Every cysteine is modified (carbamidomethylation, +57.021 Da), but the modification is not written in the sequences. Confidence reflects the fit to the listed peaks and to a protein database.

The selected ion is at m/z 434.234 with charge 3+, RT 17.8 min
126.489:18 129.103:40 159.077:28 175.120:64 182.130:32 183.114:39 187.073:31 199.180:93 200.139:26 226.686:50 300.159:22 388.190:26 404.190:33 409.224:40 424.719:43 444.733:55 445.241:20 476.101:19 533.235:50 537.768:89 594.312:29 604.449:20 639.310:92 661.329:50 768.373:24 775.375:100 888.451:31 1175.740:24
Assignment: IIGELNKENDR
Probability: 99%
Calculated mass: 1299.6783 Da
Matched intensity: 59%
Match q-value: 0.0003
Protein match: GTP-binding protein 10 (GTPBP10, A4D1E9)
Location: 105-115
Protein's organism: Homo sapiens
Precursor neutral mass: 1299.680 Da
Stretches of unproven order: G3-E4, N9-D10
Interpreted peaks: internal GE-CO 159.077, y(1) 175.120, internal GE 187.073, a(2) 199.180, internal IGE 300.159, y(6)++ 388.190, y(3) 404.190, y(7)++ 444.733, y(4) 533.235, y(9)++ 537.768, y(10)++ 594.312, y(5) 661.329, y(6) 775.375, y(7) 888.451

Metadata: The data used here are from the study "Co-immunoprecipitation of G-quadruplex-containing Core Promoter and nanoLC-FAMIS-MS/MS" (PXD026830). In terms of species, the sample is from Homo sapiens. The sample: strain: HEK293T; material: nuclear extract; extract: pull-down with biotinylated G4-containing core promoter DNA; treatment: TMPyP4; dose: 20 µM. Proteins were cut into peptides with trypsin. Fragmentation: HCD; instrument: Orbitrap Exploris 480.